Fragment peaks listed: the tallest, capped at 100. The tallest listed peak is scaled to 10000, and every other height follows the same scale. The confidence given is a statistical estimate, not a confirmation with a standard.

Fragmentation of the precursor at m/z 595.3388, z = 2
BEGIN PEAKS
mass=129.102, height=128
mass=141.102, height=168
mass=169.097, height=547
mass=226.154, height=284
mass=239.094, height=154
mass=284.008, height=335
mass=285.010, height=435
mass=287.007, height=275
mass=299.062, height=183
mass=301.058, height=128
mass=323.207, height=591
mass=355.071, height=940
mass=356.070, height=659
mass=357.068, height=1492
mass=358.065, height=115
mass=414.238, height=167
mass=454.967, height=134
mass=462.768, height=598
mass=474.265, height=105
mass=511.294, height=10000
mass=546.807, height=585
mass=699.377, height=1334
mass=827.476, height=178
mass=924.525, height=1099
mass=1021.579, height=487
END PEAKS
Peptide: PAPPKPQPTTR
Assignment confidence: 0.99
Mass error: +1.3 ppm
Explained intensity: 76%
Source protein: Coagulation factor XII (F12, P00748)
Precursor neutral mass: 1188.663 Da
Order taken from the database: P6-Q7, P8-R11
Peak labels: 141.102 (a2), 169.097 (b2), 226.154 (internal PK), 323.207 (internal PPK), 414.238 (y7++), 462.768 (y8++), 474.265 (y4), 511.294 (y9++), 546.807 (y10++), 699.377 (y6), 827.476 (y7), 924.525 (y8), 1021.579 (y9)

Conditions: Sampled organism(s): Homo sapiens. Fragmentation was carried out by HCD.